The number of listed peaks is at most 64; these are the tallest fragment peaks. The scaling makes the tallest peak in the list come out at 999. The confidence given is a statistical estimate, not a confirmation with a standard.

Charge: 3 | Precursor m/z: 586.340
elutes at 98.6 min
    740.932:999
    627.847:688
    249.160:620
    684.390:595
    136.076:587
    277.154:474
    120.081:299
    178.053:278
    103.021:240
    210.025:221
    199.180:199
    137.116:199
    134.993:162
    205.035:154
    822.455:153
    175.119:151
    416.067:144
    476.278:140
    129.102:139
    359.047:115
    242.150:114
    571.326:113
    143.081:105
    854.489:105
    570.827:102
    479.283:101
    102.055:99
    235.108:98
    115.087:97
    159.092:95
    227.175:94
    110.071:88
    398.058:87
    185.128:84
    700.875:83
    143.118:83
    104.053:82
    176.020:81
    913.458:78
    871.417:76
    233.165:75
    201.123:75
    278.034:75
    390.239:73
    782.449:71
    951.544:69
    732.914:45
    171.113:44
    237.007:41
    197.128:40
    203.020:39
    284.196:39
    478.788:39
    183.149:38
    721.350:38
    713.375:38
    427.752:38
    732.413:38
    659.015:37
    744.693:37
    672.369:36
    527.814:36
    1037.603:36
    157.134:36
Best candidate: LYLINSPVVRAENLR
Match confidence: 0.99
PTMs: none; Chemical formula: C79H133N23O22; Calculated monoisotopic mass: 1755.9996 Da; Share of listed intensity explained: 52%; Protein's organism: Homo sapiens
Fragment annotation: {"y1": 175.119, "y8++": 478.788, "y10++": 570.827, "y11++": 627.847, "y12++": 684.390, "y13++": 740.932, "b2": 277.154, "b3": 390.239, "y13-NH3++": 732.413, "a2": 249.160, "int(PV)": 197.128, "int(LI-CO)": 199.180, "int(LI)": 227.175, "imm(E)": 102.055, "imm(Y)": 136.076, "y10++ 13C": 571.326, "y13-NH3++ 13C": 732.914}

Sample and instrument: The biological source of the sample is Homo sapiens. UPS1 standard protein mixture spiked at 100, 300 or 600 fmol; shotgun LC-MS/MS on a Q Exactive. Sample conditions: material: UPS1 protein standard spike-in; dose: 100 fmol UPS1; method: Q Exactive shotgun LC-MS/MS. The proteins had been digested by trypsin. Fragment ions were generated by HCD.